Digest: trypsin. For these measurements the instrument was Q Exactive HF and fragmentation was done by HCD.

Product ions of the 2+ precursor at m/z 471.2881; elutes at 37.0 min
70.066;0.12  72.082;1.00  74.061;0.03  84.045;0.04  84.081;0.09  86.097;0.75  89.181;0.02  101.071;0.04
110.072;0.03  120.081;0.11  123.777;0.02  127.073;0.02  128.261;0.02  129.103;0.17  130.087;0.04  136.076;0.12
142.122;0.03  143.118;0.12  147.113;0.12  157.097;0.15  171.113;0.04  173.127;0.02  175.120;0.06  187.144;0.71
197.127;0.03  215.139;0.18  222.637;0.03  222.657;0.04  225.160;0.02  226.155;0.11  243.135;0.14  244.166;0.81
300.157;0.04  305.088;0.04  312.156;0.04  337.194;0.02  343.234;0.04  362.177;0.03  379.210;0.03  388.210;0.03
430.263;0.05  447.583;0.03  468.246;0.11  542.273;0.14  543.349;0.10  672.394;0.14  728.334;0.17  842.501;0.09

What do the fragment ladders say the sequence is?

The neutral mass is 940.562 Da for the 2+ precursor at m/z 471.2881.

The y ions, taken from the C-terminus, build up from water plus a proton (19.018):
y1 147.113: +128.095 = K
y2 244.166: +97.053 = P
y3 343.234: +99.068 = V
y4 430.263: +87.029 = S
y5 543.349: +113.086 = L/I
y6 672.394: +129.045 = E
y8 842.501: +170.107 = maybe A + V, or G + L/I; order not shown
Intact peptide (MH+) less the final y ion: 99.07 = V

What the steps support is V<gap 170.107>ELSVPK; they leave the rest open. Any L could be I.

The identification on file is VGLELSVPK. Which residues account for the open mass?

170.107: GL, 170.106 by calculation
Peptide mass: 940.559 Da (calculated).

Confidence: 0.99
Matched peaks: 70.066 Imm-P, 72.082 Imm-V, 84.045 Imm-E-H2O, 84.081 Imm-K-NH3, 86.097 Imm-L/I, 129.103 a_2+, 130.087 y_1-NH3+, 143.118 internal GL-CO, 147.113 y_1+, 157.097 b_2+, 171.113 internal GL, 197.127 internal VP, 215.139 internal LE-CO, 226.155 y_2-H2O+, 243.135 internal LE, 244.166 y_2+, 300.157 internal GLE, 343.234 y_3+, 430.263 y_4+, 543.349 y_5+, 672.394 y_6+, 842.501 y_8+